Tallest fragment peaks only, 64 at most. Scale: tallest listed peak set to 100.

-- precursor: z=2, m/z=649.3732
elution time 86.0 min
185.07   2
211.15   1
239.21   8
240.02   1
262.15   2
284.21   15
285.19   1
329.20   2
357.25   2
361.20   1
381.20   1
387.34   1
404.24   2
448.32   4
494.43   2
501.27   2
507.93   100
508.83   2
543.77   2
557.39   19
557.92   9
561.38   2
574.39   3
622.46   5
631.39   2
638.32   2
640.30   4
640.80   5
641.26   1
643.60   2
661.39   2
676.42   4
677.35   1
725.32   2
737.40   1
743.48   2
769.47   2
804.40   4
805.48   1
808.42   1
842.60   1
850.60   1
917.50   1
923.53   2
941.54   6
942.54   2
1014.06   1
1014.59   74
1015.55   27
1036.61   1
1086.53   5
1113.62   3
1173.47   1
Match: LAVPLQDLSVSR 0.99
Chemical formula: C57H100N16O18
Calculated monoisotopic mass: 1296.7402 Da
Precursor error: -6.4 ppm
Cleavages seen: 6 of 11
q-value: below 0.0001
Observed mass: 1296.732 Da
Peak assignments:
185.07   2 (b2)
211.15   1 (n/a)
239.21   8 (n/a)
240.02   1 (n/a)
262.15   2 (n/a)
284.21   15 (b3)
285.19   1 (n/a)
329.20   2 (n/a)
357.25   2 (n/a)
361.20   1 (n/a)
381.20   1 (n/a)
387.34   1 (n/a)
404.24   2 (n/a)
448.32   4 (y4)
494.43   2 (n/a)
501.27   2 (n/a)
507.93   100 (y9^2)
508.83   2 (n/a)
543.77   2 (n/a)
557.39   19 (y10^2)
557.92   9 (n/a)
561.38   2 (y5)
574.39   3 (n/a)
622.46   5 (b6)
631.39   2 (n/a)
638.32   2 (n/a)
640.30   4 (n/a)
640.80   5 (n/a)
641.26   1 (n/a)
643.60   2 (n/a)
661.39   2 (n/a)
676.42   4 (y6)
677.35   1 (y6 13C)
725.32   2 (n/a)
737.40   1 (n/a)
743.48   2 (n/a)
769.47   2 (n/a)
804.40   4 (y7)
805.48   1 (y7 13C)
808.42   1 (n/a)
842.60   1 (n/a)
850.60   1 (n/a)
917.50   1 (n/a)
923.53   2 (n/a)
941.54   6 (n/a)
942.54   2 (n/a)
1014.06   1 (n/a)
1014.59   74 (y9)
1015.55   27 (y9 13C)
1036.61   1 (n/a)
1086.53   5 (n/a)
1113.62   3 (y10)
1173.47   1 (n/a)

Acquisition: The sample was obtained from Prymnesium parvum. Experimental condition: strain: 12B1; material: lyophilized cell pellet; extract: tryptic peptides (urea/SDS lysate). Proteolysis was carried out with trypsin. Instrument used: Orbitrap Fusion. Fragmentation used: CID. Fragment tolerance: 0.5 m/z.